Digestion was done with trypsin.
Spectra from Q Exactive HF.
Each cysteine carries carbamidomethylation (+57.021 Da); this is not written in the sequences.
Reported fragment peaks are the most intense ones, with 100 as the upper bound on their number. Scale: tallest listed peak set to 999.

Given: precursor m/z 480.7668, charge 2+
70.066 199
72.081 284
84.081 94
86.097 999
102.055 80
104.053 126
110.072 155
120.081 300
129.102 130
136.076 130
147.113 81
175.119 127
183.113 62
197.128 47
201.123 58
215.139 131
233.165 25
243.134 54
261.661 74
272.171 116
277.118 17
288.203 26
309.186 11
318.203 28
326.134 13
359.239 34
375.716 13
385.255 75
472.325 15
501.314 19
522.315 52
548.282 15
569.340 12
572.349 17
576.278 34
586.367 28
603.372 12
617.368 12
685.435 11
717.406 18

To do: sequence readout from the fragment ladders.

Converting the precursor at m/z 480.7668 (2+) to neutral mass gives 959.519 Da.

y series, C-terminal end first, starting from the mass of water plus a proton (19.018):
y1 175.119: +156.101 = R
y2 272.171: +97.052 = P
y3 385.255: +113.084 = L/I
y4 522.315: +137.060 = H
Mass difference, last y ion to MH+: 438.21 = residues left unassigned

b fragments, read from the N-terminus, starting with one proton (1.007):
b? 326.134: +325.127 = residues left unassigned
b? 576.278: +250.144 = a gap that may be H + L/I (this step gives no order)
From the last b ion to the whole peptide (MH+, less water): 366.24 = residues left unassigned

Given the precursor mass, the b ion at 326.134 and the y ion at 522.315 break bonds that are 113.08 apart: L/I

That gives <gap 325.127>LHLPR; these steps do not settle the rest. Read L as L or I.

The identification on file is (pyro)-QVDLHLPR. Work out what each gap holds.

325.127 Da is (pyro)-QVD, whose residues add up to 325.127.
Peptide mass: 959.519 Da (calculated).

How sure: firm, 99%
Peaks accounted for: 70.066 (imm(P)), 72.081 (imm(V)), 86.097 (imm(L/I)), 110.072 (imm(H)), 175.119 (y1), 183.113 (a2), 261.661 (y4^2), 272.171 (y2), 318.203 (y5^2), 326.134 (b3), 375.716 (y6^2), 385.255 (y3), 522.315 (y4), 548.282 (a5), 576.278 (b5)